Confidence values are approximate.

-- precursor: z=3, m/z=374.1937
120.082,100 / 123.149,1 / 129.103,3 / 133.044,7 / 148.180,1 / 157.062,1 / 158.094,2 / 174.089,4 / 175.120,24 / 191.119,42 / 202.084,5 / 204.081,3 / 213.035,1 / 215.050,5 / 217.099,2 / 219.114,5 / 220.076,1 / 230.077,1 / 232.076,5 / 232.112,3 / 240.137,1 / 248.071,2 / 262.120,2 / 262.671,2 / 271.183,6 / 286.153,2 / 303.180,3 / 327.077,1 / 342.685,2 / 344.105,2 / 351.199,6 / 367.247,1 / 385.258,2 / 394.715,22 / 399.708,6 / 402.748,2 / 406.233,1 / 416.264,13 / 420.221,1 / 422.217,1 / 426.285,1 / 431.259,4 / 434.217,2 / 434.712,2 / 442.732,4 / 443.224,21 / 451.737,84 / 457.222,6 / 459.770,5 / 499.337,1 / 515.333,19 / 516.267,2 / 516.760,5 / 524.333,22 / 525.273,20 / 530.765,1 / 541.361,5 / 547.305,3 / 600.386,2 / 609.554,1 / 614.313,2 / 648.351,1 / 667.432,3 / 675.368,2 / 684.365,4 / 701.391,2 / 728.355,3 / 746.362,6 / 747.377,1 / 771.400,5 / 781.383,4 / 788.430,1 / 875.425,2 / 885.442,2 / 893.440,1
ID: AFNSC[+57.0215]PLRR
Probability correct: 99%
Competing matches: nothing close
Formula: C47H77N17O13S
Calculated mass: 1119.5607 Da
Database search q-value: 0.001
Taxon: Trichoplusia ni
Order taken from the database: P6-R8
Ions assigned: immonium F at 120.082, y7++ at 451.737, a2 at 191.119, y1 at 175.120, y4-NH3 at 524.333, y6++ at 394.715, y7-NH3++ at 443.224, y8++ at 525.273, immonium C(cam) at 133.044, y5++ at 351.199, y4++ at 271.183, int. NS at 202.084, y8-NH3++ at 516.760, b2 at 219.114, y6-NH3 at 771.400, y4 at 541.361, y5-NH3 at 684.365, int. NS-CO at 174.089, y7-H2O++ at 442.732, int. SC[+57.0215] at 248.071, y5-NH3++ at 342.685, y8-H2O++ at 516.267, int. FN at 262.120, y4-NH3++ at 262.671, y7-NH3 at 885.442, y5 at 701.391, y1-NH3 at 158.094, y6 at 788.430, int. SC[+57.0215]-CO at 220.076, int. PLR at 367.247

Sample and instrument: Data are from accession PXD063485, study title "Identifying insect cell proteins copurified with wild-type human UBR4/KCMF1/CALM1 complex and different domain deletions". Source species: Trichoplusia ni. The proteins underwent trypsin digestion. Fragment spectra were generated by HCD and measured on Orbitrap Exploris 480.